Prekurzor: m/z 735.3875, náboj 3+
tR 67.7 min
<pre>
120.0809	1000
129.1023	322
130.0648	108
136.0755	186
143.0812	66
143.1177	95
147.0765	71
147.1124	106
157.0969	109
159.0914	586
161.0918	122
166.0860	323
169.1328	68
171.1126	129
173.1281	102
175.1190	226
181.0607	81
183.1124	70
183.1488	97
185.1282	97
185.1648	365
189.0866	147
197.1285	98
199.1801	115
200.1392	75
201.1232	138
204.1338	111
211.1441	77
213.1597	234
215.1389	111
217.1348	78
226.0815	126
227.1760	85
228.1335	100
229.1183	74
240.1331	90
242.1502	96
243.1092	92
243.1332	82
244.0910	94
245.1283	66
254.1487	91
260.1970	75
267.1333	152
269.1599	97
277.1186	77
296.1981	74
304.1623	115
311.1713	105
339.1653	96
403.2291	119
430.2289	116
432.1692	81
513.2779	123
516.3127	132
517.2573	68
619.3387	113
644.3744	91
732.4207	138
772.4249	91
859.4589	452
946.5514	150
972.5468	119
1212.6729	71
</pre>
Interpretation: VLTAGSLMGVGDMISQQLVER
Conf.: high
Mods: none | Molecular formula: C93H162N26O31S2 | Precursor error: +3.0 ppm | Explained intensity: 23% | Bond coverage: 9 of 20 | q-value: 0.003 | From protein: Mitochondrial inner membrane protein Mpv17 (Mpv17, P19258) | Protein positions: 20-40 | Species: Mus musculus | Precursor neutral mass: 2203.141 Da | Cleavage: one end was not made by the enzyme | Order not shown by the fragments: V1-L2, T3-M13
Annotated peaks: 175.1190 -> y1, 185.1648 -> a2, 213.1597 -> b2, 296.1981 -> b3-H2O, 304.1623 -> y2, 403.2291 -> y3, 430.2289 -> y7^2+, 516.3127 -> y4, 644.3744 -> y5, 772.4249 -> y6, 859.4589 -> y7, 972.5468 -> y8

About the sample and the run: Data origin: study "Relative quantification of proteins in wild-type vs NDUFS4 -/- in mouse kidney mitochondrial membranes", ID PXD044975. The sample is from Mus musculus. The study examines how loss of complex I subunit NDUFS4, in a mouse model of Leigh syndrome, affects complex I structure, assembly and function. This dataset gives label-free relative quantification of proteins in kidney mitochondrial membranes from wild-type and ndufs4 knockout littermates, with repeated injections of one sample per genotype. Digestion: trypsin. Measured on Q Exactive HF (HCD).